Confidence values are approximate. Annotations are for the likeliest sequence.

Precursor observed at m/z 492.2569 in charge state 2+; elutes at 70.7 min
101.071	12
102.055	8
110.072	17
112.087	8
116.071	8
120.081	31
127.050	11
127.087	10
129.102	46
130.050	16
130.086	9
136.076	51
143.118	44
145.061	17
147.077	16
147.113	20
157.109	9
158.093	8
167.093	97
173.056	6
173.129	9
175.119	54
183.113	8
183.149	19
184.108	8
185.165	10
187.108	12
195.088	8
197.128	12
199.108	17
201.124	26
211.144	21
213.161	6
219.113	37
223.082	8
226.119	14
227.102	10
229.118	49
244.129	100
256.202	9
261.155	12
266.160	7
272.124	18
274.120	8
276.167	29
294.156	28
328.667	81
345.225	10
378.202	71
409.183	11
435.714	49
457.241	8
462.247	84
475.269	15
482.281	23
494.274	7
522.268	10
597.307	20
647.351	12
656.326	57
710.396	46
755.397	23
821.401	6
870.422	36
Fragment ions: imm. H = 110.072, imm. R-NH3 = 112.087, y(1)-H2O = 157.109, y(1)-NH3 = 158.093, y(1) = 175.119, a(2) = 201.124, b(2) = 229.118, y(2) = 276.167, y(4)++ = 328.667, y(5)++ = 378.202, int(DVH(+57.02)) = 409.183, y(6)++ = 435.714, y(3) = 462.247, a(4) = 494.274, b(4) = 522.268, y(4) = 656.326, y(5) = 755.397, y(6) = 870.422
Likeliest peptide: IDVH(+57.02)WTR
Certainty: 0.90
Mass error: +0.8 ppm
From protein: Zinc-alpha-2-glycoprotein (AZGP1, P25311)
Position in protein: 235-241
Organism: Homo sapiens
Measured neutral mass: 982.499 Da

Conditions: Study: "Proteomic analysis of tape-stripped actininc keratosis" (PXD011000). The specimen is from Homo sapiens. Protease used: trypsin. Instrument: Q Exactive (fragmentation by HCD).